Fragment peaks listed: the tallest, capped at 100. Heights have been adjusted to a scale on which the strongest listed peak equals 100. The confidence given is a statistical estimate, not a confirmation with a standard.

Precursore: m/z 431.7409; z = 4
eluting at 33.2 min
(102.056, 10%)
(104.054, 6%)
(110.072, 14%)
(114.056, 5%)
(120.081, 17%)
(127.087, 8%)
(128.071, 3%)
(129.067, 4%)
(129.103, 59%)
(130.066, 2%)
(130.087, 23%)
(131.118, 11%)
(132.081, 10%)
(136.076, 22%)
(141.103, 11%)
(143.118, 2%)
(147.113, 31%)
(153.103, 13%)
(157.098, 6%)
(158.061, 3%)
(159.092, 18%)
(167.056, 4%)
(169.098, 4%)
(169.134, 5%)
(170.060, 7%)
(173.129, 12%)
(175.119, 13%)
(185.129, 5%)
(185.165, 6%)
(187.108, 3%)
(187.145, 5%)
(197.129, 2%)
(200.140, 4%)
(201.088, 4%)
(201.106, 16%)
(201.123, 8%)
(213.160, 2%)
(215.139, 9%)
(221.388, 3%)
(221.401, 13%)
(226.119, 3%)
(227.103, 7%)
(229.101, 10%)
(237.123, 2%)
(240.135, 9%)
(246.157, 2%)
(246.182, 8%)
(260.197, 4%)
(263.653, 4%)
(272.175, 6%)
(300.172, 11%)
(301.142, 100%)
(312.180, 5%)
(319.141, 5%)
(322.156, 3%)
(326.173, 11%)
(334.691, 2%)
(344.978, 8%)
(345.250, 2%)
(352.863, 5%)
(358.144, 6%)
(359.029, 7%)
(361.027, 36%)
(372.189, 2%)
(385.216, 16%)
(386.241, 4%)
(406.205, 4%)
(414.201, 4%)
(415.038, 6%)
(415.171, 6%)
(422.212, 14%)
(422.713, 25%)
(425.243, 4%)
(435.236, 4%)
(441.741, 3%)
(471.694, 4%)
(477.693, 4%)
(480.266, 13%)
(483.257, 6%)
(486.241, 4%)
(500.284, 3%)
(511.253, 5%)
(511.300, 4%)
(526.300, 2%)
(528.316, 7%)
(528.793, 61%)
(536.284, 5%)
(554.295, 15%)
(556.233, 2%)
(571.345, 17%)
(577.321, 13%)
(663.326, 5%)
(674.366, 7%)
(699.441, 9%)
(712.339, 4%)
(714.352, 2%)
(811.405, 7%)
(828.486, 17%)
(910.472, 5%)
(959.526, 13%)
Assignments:
y1 +K 147.113
y2 +V 246.182
y3 +V 345.250
y3++ 173.129
y5 +PE 571.345
y6 +K 699.441
y7 +E 828.486
y8 +M 959.526
y8++ 480.266
y9++ +P 528.793
y9+++ 352.863
y10++ +P 577.321
y10+++ 385.216
b4 500.284
b6++ +AP 334.691
y1-H2O 129.103
y1-NH3 130.087
b2-NH3 226.119
b4-NH3 483.257
b5-NH3 554.295
PEV internal 326.173
PME internal 358.144
KKE internal 386.241
PEVV internal 425.243
PMEK internal 486.241
PMEKPE internal 712.339
imm. E 102.056
imm. M 104.054
Matches:
* [+43.0058]-AKKEAPPMEKPEVVK [99%]
Elemental formula: C76H130N20O23S
Monoisotopic mass: 1722.9338 Da
Error: +0.4 ppm
Share of listed intensity explained: 38%
From protein: Small ribosomal subunit protein uS19 (RPS15, P62841)
Location: 63-77
Species: Homo sapiens
Precursor neutral mass: 1722.934 Da
Order not fixed by the main ion series: A1-E4, P11-E12

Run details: Organism: Homo sapiens. Experimental condition: material: bladder tissue; method: LC-MS/MS, Q Exactive HF. The protease here was trypsin. Tandem mass spectra were obtained by HCD.